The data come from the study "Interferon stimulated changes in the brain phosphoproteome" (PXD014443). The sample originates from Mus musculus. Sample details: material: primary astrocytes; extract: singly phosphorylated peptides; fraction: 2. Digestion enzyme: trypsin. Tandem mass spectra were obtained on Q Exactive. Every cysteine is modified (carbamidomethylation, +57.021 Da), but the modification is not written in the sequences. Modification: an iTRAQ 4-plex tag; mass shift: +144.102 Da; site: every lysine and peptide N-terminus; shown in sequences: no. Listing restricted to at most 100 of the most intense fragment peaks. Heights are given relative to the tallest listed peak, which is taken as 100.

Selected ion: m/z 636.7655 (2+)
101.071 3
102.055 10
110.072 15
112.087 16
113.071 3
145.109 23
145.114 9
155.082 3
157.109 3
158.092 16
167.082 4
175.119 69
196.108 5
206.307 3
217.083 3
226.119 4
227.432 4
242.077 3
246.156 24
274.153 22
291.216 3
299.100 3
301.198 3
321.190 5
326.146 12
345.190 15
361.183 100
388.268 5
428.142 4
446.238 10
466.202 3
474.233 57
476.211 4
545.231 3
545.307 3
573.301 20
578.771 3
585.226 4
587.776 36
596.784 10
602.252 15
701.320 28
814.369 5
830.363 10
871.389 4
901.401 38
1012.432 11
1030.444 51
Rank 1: EAEVGS[+79.9663]DGER (99%)
Modifications: phosphorylation on S6
Formula: C44[13C]3H78N14[15N]O24P
Monoisotopic mass: 1271.5153 Da
Precursor mass error: +0.9 ppm
From protein: F-box only protein 10 (Fbxo10, Q7TQF2)
Location: 333-342
Organism: Mus musculus
Observed mass: 1271.516 Da
Fragment annotation: 102.055 -> immonium E, 112.087 -> immonium R-NH3, 145.109 -> intact tag, 157.109 -> y_1-H2O, 158.092 -> y_1-NH3, 175.119 -> y_1, 246.156 -> a_1, 274.153 -> b_1, 345.190 -> b_2, 361.183 -> y_3, 446.238 -> a_3, 474.233 -> b_3, 476.211 -> y_4, 545.231 -> y_5-H3PO4, 545.307 -> a_4, 573.301 -> b_4, 587.776 -> precursor-H3PO4++, 602.252 -> y_6-H3PO4, 701.320 -> y_7-H3PO4, 814.369 -> b_7-H3PO4, 830.363 -> y_8-H3PO4, 871.389 -> b_8-H3PO4, 901.401 -> y_9-H3PO4